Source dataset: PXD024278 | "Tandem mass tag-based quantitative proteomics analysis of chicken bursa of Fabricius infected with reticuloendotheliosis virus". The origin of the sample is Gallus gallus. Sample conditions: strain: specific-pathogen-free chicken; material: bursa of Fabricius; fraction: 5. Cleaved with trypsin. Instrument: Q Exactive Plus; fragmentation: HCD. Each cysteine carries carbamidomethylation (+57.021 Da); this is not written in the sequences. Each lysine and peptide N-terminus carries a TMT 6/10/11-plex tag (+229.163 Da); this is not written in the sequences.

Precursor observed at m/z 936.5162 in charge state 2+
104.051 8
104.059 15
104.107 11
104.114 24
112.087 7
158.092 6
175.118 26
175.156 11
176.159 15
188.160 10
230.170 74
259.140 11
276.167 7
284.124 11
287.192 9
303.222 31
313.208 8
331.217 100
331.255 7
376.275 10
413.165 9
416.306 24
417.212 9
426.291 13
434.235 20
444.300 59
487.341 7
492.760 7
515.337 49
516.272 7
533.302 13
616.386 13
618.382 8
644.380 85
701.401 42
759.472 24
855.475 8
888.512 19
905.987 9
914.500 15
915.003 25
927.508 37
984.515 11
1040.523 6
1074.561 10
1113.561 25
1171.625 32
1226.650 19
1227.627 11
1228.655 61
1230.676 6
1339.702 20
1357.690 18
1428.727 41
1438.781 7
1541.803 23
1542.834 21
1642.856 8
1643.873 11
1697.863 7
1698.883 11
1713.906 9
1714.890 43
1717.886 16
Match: TIAEGPGEELLVGTTR
Chance of being right: 99%
Modifications: only the fixed ones
Molecular formula: C78[13C]4H139N20[15N]O28
Error: -1.3 ppm
Cleavages seen: 13 of 15
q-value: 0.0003
Species: Gallus gallus
Measured neutral mass: 1871.018 Da
Annotated peaks: imm R-NH3 112.087, y1-NH3 158.092, y1 175.118, tag ion 230.170, y2-NH3 259.140, y2 276.167, int EGP 284.124, a1 303.222, b1 331.217, int PGEE 413.165, a2 416.306, y4-NH3 417.212, b2-H2O 426.291, y4 434.235, b2 444.300, a3 487.341, b3 515.337, y5-NH3 516.272, y5 533.302, a4 616.386, b4 644.380, b5 701.401, y7 759.472, b7 855.475, y8 888.512, prec-H2O^2 927.508, b8 984.515, b9 1113.561, y11 1171.625, b10 1226.650, y12 1228.655, y13 1357.690, y14 1428.727, b12 1438.781, y15 1541.803